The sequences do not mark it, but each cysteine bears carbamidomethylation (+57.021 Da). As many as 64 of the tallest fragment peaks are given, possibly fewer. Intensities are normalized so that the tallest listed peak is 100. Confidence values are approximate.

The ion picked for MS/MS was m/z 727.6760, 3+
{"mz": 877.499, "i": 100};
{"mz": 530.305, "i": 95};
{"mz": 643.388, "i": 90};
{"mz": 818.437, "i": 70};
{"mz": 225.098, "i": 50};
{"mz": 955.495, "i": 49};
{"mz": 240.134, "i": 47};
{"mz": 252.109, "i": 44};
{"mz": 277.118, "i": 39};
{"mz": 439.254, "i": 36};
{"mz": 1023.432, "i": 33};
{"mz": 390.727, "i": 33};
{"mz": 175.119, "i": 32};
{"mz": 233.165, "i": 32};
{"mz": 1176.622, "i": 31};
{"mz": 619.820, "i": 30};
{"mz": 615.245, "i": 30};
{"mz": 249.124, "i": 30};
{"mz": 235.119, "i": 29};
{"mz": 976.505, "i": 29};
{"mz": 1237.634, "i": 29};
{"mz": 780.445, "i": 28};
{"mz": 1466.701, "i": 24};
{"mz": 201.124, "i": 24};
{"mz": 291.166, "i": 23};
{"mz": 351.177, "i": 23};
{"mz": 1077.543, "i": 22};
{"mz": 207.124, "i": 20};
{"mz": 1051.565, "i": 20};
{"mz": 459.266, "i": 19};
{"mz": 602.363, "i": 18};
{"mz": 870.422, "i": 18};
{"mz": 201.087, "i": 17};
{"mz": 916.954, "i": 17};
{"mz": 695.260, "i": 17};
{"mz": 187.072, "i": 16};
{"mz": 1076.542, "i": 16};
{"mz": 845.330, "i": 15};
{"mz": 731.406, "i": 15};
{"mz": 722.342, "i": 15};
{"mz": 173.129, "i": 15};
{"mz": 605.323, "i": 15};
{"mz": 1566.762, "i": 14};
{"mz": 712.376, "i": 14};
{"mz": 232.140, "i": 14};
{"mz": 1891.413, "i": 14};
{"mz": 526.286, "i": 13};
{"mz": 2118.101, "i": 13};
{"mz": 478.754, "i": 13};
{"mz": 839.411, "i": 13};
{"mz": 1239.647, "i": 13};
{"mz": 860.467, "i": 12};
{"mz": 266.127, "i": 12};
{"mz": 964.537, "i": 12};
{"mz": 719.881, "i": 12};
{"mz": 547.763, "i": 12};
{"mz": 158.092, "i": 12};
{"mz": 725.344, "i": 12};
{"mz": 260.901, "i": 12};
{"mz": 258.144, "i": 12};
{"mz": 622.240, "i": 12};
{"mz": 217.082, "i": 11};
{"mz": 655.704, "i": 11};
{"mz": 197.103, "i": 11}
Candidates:
#1 (-17.03)-QMEKDETVGESSPHIANIGR, probability 0.90
Theoretical neutral mass: 2180.0168 Da
Explained intensity: 40%
Bonds covered: 12 of 19
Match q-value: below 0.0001
Species: Dicentrarchus labrax
Neutral mass: 2180.006 Da
Stretches of unproven order: Q1-D5, E6-T7, G9-E10, N17-I18
Peak assignments:
{"mz": 877.499, "i": 100} y8;
{"mz": 530.305, "i": 95} y5;
{"mz": 643.388, "i": 90} y6;
{"mz": 818.437, "i": 70} unassigned;
{"mz": 225.098, "i": 50} unassigned;
{"mz": 955.495, "i": 49} unassigned;
{"mz": 240.134, "i": 47} int TVG-H2O;
{"mz": 252.109, "i": 44} unassigned;
{"mz": 277.118, "i": 39} unassigned;
{"mz": 439.254, "i": 36} y8++;
{"mz": 1023.432, "i": 33} unassigned;
{"mz": 390.727, "i": 33} y7++;
{"mz": 175.119, "i": 32} y1;
{"mz": 233.165, "i": 32} unassigned;
{"mz": 1176.622, "i": 31} unassigned;
{"mz": 619.820, "i": 30} unassigned;
{"mz": 615.245, "i": 30} b5;
{"mz": 249.124, "i": 30} unassigned;
{"mz": 235.119, "i": 29} unassigned;
{"mz": 976.505, "i": 29} unassigned;
{"mz": 1237.634, "i": 29} y12;
{"mz": 780.445, "i": 28} y7;
{"mz": 1466.701, "i": 24} unassigned;
{"mz": 201.124, "i": 24} unassigned;
{"mz": 291.166, "i": 23} unassigned;
{"mz": 351.177, "i": 23} unassigned;
{"mz": 1077.543, "i": 22} unassigned;
{"mz": 207.124, "i": 20} unassigned;
{"mz": 1051.565, "i": 20} y10;
{"mz": 459.266, "i": 19} y4;
{"mz": 602.363, "i": 18} unassigned;
{"mz": 870.422, "i": 18} unassigned;
{"mz": 201.087, "i": 17} unassigned;
{"mz": 916.954, "i": 17} unassigned;
{"mz": 695.260, "i": 17} unassigned;
{"mz": 187.072, "i": 16} unassigned;
{"mz": 1076.542, "i": 16} unassigned;
{"mz": 845.330, "i": 15} b7;
{"mz": 731.406, "i": 15} unassigned;
{"mz": 722.342, "i": 15} unassigned;
{"mz": 173.129, "i": 15} unassigned;
{"mz": 605.323, "i": 15} unassigned;
{"mz": 1566.762, "i": 14} unassigned;
{"mz": 712.376, "i": 14} unassigned;
{"mz": 232.140, "i": 14} y2;
{"mz": 1891.413, "i": 14} unassigned;
{"mz": 526.286, "i": 13} y10++;
{"mz": 2118.101, "i": 13} unassigned;
{"mz": 478.754, "i": 13} unassigned;
{"mz": 839.411, "i": 13} unassigned;
{"mz": 1239.647, "i": 13} unassigned;
{"mz": 860.467, "i": 12} y8-NH3;
{"mz": 266.127, "i": 12} unassigned;
{"mz": 964.537, "i": 12} y9;
{"mz": 719.881, "i": 12} unassigned;
{"mz": 547.763, "i": 12} unassigned;
{"mz": 158.092, "i": 12} y1-NH3;
{"mz": 725.344, "i": 12} unassigned;
{"mz": 260.901, "i": 12} unassigned;
{"mz": 258.144, "i": 12} int TVG;
{"mz": 622.240, "i": 12} unassigned;
{"mz": 217.082, "i": 11} unassigned;
{"mz": 655.704, "i": 11} unassigned;
{"mz": 197.103, "i": 11} unassigned

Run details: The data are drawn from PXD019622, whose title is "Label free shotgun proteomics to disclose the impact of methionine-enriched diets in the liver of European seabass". Taxon: Dicentrarchus labrax. The protease used was trypsin. Measurements were performed with Q Exactive as the instrument.